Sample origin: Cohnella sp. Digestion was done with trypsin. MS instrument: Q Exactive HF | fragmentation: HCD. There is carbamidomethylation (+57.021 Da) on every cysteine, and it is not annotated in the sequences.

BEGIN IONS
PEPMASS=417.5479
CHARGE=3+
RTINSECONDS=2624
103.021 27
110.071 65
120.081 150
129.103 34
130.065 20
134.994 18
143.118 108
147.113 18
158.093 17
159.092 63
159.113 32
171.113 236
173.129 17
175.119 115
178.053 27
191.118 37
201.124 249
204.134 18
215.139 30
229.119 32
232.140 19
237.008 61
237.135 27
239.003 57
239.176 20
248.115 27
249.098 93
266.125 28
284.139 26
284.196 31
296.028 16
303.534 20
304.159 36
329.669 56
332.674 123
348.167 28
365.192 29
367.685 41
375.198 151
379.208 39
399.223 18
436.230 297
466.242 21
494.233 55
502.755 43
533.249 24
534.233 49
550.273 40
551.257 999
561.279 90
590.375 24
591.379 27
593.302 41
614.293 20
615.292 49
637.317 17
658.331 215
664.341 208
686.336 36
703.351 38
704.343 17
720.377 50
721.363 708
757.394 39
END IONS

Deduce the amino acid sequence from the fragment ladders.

With a charge of 3+, the precursor at m/z 417.5479 amounts to 1249.622 Da as a neutral molecule.

From a start of water plus a proton (19.018), the y ions read from the C-terminal end:
y1 175.119: +156.101 = R
y2 304.159: +129.040 = E
y3 375.198: +71.039 = A
y4 561.279: +186.081 = W
y5 658.331: +97.052 = P
y6 757.394: +99.063 = V
Last y -> MH+ (whole peptide): 493.24 = a gap that this step does not resolve

b series | from N-terminus | start H+ (1.007):
b2 229.119: +228.112 = maybe D + L/I, or E + V, or M + P; order not shown
b4 494.233: +265.114 = maybe H + Q; order not shown
b5 593.302: +99.069 = V

That gives (228.112 Da)(265.114 Da)VPWAER; these steps do not settle the rest.

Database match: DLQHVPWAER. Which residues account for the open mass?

228.112 Da is DL, whose residues add up to 228.111.
265.114 Da is QH, whose residues add up to 265.117.
Peptide mass: 1249.620 Da (calculated).

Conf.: 0.99
Annotation:
- 175.119: y1
- 304.159: y2
- 375.198: y3
- 561.279: y4
- 658.331: y5
- 329.669: y5^2+
- 757.394: y6
- 379.208: y6^2+
- 229.119: b2
- 494.233: b4
- 593.302: b5
- 158.093: y1-NH3
- 502.755: y8-H2O^2+
- 201.124: a2
- 466.242: a4
- 365.192: internal QHV
- 110.071: imm(H)
- 159.092: imm(W)
Likely interfering peptide: IGINGFGR (2+, m/z 417.24): b2 171.113, y2 232.140, b3 284.196, y4 436.230, y5 550.273, y7 720.377